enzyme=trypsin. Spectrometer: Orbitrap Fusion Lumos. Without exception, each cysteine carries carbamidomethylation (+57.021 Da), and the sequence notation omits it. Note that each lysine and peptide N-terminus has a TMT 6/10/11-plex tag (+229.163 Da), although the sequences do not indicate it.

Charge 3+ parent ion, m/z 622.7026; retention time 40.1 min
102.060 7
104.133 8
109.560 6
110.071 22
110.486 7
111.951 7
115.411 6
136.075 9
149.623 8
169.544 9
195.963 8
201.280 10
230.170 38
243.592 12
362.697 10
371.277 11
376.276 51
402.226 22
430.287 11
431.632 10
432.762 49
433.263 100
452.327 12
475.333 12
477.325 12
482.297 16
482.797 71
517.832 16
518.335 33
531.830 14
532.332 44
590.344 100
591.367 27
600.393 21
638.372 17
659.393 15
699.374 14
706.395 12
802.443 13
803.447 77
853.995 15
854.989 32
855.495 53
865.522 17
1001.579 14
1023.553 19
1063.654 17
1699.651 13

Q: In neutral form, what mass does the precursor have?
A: The value is 1865.086 Da, the product of (m/z − 1.00728) and 3.

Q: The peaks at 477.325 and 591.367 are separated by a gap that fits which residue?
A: Peak-to-peak difference 114.042; matches asparagine (N), residue mass 114.043.

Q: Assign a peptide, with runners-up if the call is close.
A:
* YKDVVPDNTK (near certain, 99%)

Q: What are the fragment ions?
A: 136.075 -> imm. Y | 230.170 -> whole tag | 376.276 -> y1 | 402.226 -> y5 2+ | 433.263 -> b3 2+ | 477.325 -> y2 | 482.797 -> b4 2+ | 532.332 -> b5 2+ | 591.367 -> y3 | 638.372 -> b7 2+ | 706.395 -> y4 | 803.447 -> y5 | 865.522 -> b3 | 1001.579 -> y7 | 1063.654 -> b5

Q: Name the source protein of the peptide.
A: RNA transcription, translation and transport factor protein (RTRAF, A0ABI7WF55), residues 99 to 108.

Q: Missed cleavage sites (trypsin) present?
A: The count is 1, after K2.

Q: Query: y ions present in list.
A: y1, y2, y3, y4, y5 and y7.